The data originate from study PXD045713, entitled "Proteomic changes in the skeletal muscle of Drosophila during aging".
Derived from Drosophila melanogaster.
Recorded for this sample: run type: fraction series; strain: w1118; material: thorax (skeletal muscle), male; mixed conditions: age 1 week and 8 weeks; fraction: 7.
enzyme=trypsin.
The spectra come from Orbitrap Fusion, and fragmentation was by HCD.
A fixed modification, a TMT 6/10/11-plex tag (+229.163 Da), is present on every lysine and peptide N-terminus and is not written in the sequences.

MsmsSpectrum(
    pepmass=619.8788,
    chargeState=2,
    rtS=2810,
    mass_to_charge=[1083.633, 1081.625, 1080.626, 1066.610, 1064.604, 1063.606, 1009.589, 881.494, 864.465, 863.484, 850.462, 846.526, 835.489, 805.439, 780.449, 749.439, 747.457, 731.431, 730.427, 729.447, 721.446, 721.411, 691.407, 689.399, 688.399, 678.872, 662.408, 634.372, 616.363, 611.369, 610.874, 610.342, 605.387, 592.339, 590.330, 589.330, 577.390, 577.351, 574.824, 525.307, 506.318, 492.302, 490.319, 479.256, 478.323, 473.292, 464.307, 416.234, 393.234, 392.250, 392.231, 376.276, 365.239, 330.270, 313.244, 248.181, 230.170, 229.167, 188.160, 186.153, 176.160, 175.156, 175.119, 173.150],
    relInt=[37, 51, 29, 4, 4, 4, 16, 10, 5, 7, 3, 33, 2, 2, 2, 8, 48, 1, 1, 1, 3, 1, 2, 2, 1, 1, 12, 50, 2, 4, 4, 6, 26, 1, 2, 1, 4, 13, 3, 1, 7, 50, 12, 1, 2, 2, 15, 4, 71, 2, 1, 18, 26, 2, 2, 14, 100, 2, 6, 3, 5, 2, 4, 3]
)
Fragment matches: y1 +K = 376.276, y2 +N = 490.319, y3 +S = 577.351, y4 +G = 634.372, y5 +L = 747.457, y6 +V = 846.526, b1 +Y = 393.234, b2 +V = 492.302, b3 +L = 605.387, b4 +G = 662.408, b5 +S = 749.439, b6 +N = 863.484, y2-NH3 = 473.292, y4-H2O = 616.363, y5-H2O = 729.447, y5-NH3 = 730.427, b5-H2O = 731.431, a1 = 365.239, a2 = 464.307, a3 = 577.390, a5 = 721.446, a6 = 835.489, parent-H2O 2+ = 610.874, parent-NH3 2+ = 611.369, cleaved tag = 230.170
Likeliest peptide: YVLGSNK (0.99)
Modified residues: only the fixed ones | Theoretical neutral mass: 1237.7436 Da | Share of listed intensity explained: 67% | Cleavages seen: 6 of 6 | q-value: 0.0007 | Protein: Mitochondrial 2-oxoglutarate/malate carrier protein (Dmel\CG1907, Q9VAJ9) | Neutral mass: 1237.743 Da